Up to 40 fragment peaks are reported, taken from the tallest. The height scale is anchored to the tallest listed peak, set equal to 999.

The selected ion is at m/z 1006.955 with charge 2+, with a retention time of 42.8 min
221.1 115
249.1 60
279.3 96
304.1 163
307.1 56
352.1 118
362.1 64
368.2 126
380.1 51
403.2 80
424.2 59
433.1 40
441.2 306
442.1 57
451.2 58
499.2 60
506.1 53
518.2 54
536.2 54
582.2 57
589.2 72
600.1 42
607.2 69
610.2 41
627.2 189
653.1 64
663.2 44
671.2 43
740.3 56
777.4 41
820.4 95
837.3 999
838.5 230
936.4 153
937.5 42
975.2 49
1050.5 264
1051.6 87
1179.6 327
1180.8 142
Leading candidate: GYM[Oxidation]MTAYENVPLWHER (0.65); or GYMM[Oxidation]TAYENVPLWHER (0.30)
Protein's organism: Bacillus subtilis
Ion assignments (first sequence): 221.1 b2+, 304.1 y2+, 368.2 b3+, 424.2 y3-NH3+, 441.2 y3+, 442.1 y3+ isotope, 499.2 b4+, 582.2 b5-H2O+, 600.1 b5+, 610.2 y4-NH3+, 627.2 y4+, 653.1 b6-H2O+, 671.2 b6+, 740.3 y5+, 820.4 y6-NH3+, 837.3 y6+, 838.5 y6+ isotope, 936.4 y7+, 937.5 y7+ isotope, 1050.5 y8+, 1051.6 y8+ isotope, 1179.6 y9+, 1180.8 y9+ isotope

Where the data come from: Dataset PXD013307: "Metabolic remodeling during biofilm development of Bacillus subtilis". The sample derives from Bacillus subtilis subsp. subtilis NCIB 3610 = ATCC 6051 = DSM 10. Conditions of this sample: strain: NCIB 3610; material: pellicle biofilm cells; time: 28 h. Proteins were cut into peptides with trypsin. Peptide fragmentation: HCD. Low-resolution MS/MS; allow 0.5 m/z on fragment masses.